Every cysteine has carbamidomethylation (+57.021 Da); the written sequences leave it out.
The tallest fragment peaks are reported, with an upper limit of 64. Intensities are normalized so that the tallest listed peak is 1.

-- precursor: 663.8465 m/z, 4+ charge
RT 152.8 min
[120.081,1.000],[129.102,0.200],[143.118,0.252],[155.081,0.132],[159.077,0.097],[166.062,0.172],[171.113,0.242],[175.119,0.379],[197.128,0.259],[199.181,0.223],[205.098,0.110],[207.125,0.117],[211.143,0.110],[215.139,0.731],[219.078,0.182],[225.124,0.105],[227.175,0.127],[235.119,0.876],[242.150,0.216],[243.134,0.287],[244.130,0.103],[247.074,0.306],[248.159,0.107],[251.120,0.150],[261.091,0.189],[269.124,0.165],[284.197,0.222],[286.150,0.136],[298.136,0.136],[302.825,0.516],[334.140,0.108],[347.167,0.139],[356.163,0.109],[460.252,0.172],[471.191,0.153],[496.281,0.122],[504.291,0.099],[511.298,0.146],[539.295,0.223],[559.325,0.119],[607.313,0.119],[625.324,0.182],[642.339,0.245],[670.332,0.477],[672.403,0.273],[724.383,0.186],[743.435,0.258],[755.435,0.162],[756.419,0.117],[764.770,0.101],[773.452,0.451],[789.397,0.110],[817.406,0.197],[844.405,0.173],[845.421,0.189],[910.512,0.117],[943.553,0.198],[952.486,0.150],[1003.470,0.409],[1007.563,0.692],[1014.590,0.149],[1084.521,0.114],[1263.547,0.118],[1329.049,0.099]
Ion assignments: 175.119 y1, 347.167 y3, 460.252 y4, 559.325 y5, 672.403 y6, 773.452 y7, 910.512 y8, 1007.563 y9, 504.291 y9^2+, 286.150 b2, 539.295 b5, 670.332 b6, 817.406 b7, 1003.470 b9, 1263.547 b11, 755.435 y7-H2O, 756.419 y7-NH3, 269.124 b2-NH3, 511.298 a5, 642.339 a6, 284.197 internal LIG, 334.140 internal FAD, 120.081 imm. F
Rank 1: ERPGVMFADMELIGVPHTIVIGDR (99%)
Mods: none
Molecular formula: C117H190N32O34S2
Calculated mass: 2651.3564 Da
Error: +0.2 ppm
Bonds covered: 14 of 23
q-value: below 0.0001
Source protein: Proline--tRNA ligase (proS, B4F249)
Position in protein: 514-537
Protein's organism: Proteus mirabilis
Neutral mass: 2651.357 Da
Order not shown by the fragments: E1-R2, P3-V5, A8-D9, M10-E11, L12-V15, G22-D23

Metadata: Organisms in this study: Candida albicans and Proteus mirabilis HI4320. Conditions of this sample: strain: HI4320; medium: KBM cell culture medium; treatment: none (unconditioned medium); time: 5 h. Protein cleavage by trypsin. Measured on Q Exactive HF.